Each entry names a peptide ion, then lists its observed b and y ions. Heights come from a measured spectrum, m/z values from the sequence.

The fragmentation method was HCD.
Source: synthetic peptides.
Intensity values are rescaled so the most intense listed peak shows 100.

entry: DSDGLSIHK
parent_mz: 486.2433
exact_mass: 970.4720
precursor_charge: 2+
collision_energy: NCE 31
mass_to_charge: [147.1128,203.0663,284.1717,299.1896,318.0932,327.7003,375.1147,385.2138,397.2558,428.7298,484.2878,488.1987,575.2308,597.3719,654.3933,769.4203,825.3737,856.4523]
RelativeIntensity: [33,67,79,2,11,22,26,34,15,37,88,6,4,24,100,94,6,6]
ann: ["y1","b2","y2","y5²⁺","b3","y6²⁺","b4","y7²⁺","y3","y8²⁺","y4","b5","b6","y5","y6","y7","b8","y8"]

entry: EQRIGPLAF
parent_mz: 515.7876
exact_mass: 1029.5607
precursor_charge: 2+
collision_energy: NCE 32
mass_to_charge: [166.0863,237.1234,258.1085,341.1876,397.7296,414.2096,433.2481,447.2602,527.2936,584.3151,681.3679,773.4669,794.4519,865.4890,901.5254]
RelativeIntensity: [100,39,2,14,6,11,6,3,5,18,4,9,56,51,2]
ann: ["y1","y2","b2","b6²⁺","b7²⁺","b3","b8²⁺","y4","b4","b5","b6","y7","b7","b8","y8"]

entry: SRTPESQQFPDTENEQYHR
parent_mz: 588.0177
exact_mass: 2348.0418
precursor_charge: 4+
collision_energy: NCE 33
mass_to_charge: [175.1190,244.1404,286.1454,312.1779,329.6614,345.1881,393.6907,430.1899,457.7200,475.2412,479.2127,488.2176,531.2542,538.7414,571.2834,596.2549,603.2997,644.7812,658.3155,718.3155,732.3423,786.3741,846.3853,914.4326,975.4279,1061.5011,1076.4756,1191.5026,1288.5553]
RelativeIntensity: [17,5,5,14,6,11,10,16,8,13,2,2,8,16,43,11,15,100,19,22,11,24,21,33,10,3,15,12,8]
ann: ["y1","b2","b5²⁺","y2","b6²⁺","b3","b7²⁺","y10³⁺","b8²⁺","y3","y11³⁺","y7²⁺","b9²⁺","y8²⁺","b5","y9²⁺","y4","y10²⁺","b6","y11²⁺","y5","b7","y6","b8","y7","b9","y8","y9","y10"]

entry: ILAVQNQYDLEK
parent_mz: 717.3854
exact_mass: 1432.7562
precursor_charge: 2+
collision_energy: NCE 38
mass_to_charge: [147.1128,227.1754,276.1554,298.2125,389.2395,397.2809,504.2664,667.3297,795.3883,909.4312,1037.4899,1136.5582,1207.5953]
RelativeIntensity: [12,100,11,43,17,2,21,17,6,14,6,5,8]
ann: ["y1","b2","y2","b3","y3","b4","y4","y5","y6","y7","y8","y9","y10"]

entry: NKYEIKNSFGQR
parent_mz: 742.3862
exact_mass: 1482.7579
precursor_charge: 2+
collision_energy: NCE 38
mass_to_charge: [175.1190,243.1452,303.1775,360.1990,406.2085,418.7223,475.2643,507.2674,535.2511,539.7856,594.2994,621.3173,648.3351,685.3647,708.3423,836.4373,949.5214,1078.5640,1181.5950,1241.6273]
RelativeIntensity: [39,56,4,16,45,7,6,19,18,4,36,8,9,8,78,100,74,95,1,86]
ann: ["y1","b2","y2","y3","b3","y7²⁺","y8²⁺","y4","b4","y9²⁺","y5","y10²⁺","b5","y11²⁺","y6","y7","y8","y9","b10","y10"]

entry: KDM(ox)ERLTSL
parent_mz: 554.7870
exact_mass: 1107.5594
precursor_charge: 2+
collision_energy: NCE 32
mass_to_charge: [132.1019,219.1339,244.1292,320.1816,338.6578,395.1998,445.7237,489.2397,520.2072,589.3668,676.3083,718.4094,789.3923,865.4448,890.4400,977.4720,980.4717]
RelativeIntensity: [19,38,17,6,7,4,29,26,3,19,4,24,6,42,8,3,100]
ann: ["y1","y2","b2","y3","b5²⁺","b6²⁺","b7²⁺","b8²⁺","b4","y5","b5","y6","b6","y7","b7","b8","y8"]

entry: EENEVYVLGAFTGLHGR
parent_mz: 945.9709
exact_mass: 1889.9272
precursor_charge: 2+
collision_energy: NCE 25
mass_to_charge: [175.1190,232.1404,259.0925,369.1993,373.1354,482.2834,502.1780,539.3049,601.2464,640.3525,645.8513,695.3855,759.9068,764.3098,787.4210,816.9283,858.4581,863.3781,915.4796,976.4622,1028.5636,1033.4836,1104.5208,1127.6320,1251.5892,1290.6953,1389.7638,1522.7424,1659.8013]
RelativeIntensity: [6,11,3,12,4,3,23,11,21,12,3,5,4,19,25,9,16,17,100,15,66,4,5,40,2,65,10,3,3]
ann: ["y1","y2","b2","y3","b3","y4","b4","y5","b5","y6","y12²⁺","y13²⁺","y14²⁺","b6","y7","y15²⁺","y8","b7","y9","b8","y10","b9","b10","y11","b11","y12","y13","b14","b15"]

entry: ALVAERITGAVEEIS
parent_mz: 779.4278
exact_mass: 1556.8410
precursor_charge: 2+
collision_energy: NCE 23
mass_to_charge: [106.0499,185.1284,219.1339,284.1969,348.1765,355.2340,477.2191,484.2766,491.7876,541.3218,576.2875,605.8431,640.3777,647.3246,670.3644,704.3461,726.9065,753.4617,805.3938,854.5094,911.5309,982.5680,1074.5790,1081.6365,1203.6216,1210.6790,1274.6587,1339.7216]
RelativeIntensity: [2,8,19,7,5,3,12,2,11,21,5,44,4,1,100,4,14,12,3,24,7,25,1,36,2,14,2,38]
ann: ["y1","b2","y2","b3","y3","b4","y4","b5","b10²⁺","b11²⁺","y5","b12²⁺","b6","y6","b13²⁺","y7","b14²⁺","b7","y8","b8","b9","b10","y10","b11","y11","b12","y12","b13"]

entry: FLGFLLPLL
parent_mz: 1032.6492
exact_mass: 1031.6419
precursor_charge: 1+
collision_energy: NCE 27
mass_to_charge: [245.1860,261.1598,318.1812,342.2387,455.3228,465.2496,578.3337,691.4178,788.4705,901.5546]
RelativeIntensity: [7,17,51,82,34,51,100,41,9,7]
ann: ["y2","b2","b3","y3","y4","b4","b5","b6","b7","b8"]

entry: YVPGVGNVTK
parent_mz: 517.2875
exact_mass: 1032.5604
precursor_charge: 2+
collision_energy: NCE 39
mass_to_charge: [147.1128,248.1605,263.1390,347.2289,386.2216,461.2718,518.2933,617.3617,674.3832,771.4359]
RelativeIntensity: [23,37,11,10,50,9,43,25,100,61]
ann: ["y1","y2","b2","y3","y8²⁺","y4","y5","y6","y7","y8"]

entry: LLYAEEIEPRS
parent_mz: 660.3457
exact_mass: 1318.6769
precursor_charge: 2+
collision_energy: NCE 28
mass_to_charge: [227.1754,262.1510,359.2037,390.2387,430.2114,461.2758,465.7300,488.2463,547.2617,590.3184,601.3304,603.8037,719.3610,730.3730,832.4451,859.4156,930.4527,961.4877,1093.5160,1206.6001]
RelativeIntensity: [84,2,71,30,4,9,1,41,23,5,38,4,9,45,3,68,75,2,100,6]
ann: ["b2","y2","y3","b3","y7²⁺","b4","y8²⁺","y4","y9²⁺","b5","y5","y10²⁺","b6","y6","b7","y7","y8","b8","y9","y10"]

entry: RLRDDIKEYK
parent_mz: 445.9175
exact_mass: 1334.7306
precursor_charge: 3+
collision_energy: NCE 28
mass_to_charge: [147.1128,213.6504,271.1639,310.1761,328.6774,340.7025,385.2194,426.2935,439.2187,449.2669,513.7881,541.3205,567.3137,595.3198,656.3475,680.3978,795.4247]
RelativeIntensity: [26,3,17,54,52,4,3,2,4,33,100,5,3,50,4,10,5]
ann: ["y1","b3²⁺","b4²⁺","y2","b5²⁺","y5²⁺","b6²⁺","b3","y3","b7²⁺","b8²⁺","b4","y4","b9²⁺","b5","y5","y6"]

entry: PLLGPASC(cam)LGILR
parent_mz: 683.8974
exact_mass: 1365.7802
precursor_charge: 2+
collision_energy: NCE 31
mass_to_charge: [175.1190,211.1441,288.2030,324.2282,381.2496,401.2871,458.3085,493.7762,522.2869,549.3395,571.3926,578.8290,635.3710,636.3715,731.4233,818.4553,889.4924,986.5452,1043.5667,1079.5918,1156.6506,1269.7347]
RelativeIntensity: [4,71,3,17,12,1,6,26,15,2,4,9,2,1,8,19,8,61,100,1,61,8]
ann: ["y1","b2","y2","b3","b4","y3","y4","y9²⁺","y10²⁺","b6","y5","y11²⁺","y12²⁺","b7","y6","y7","y8","y9","y10","b11","y11","y12"]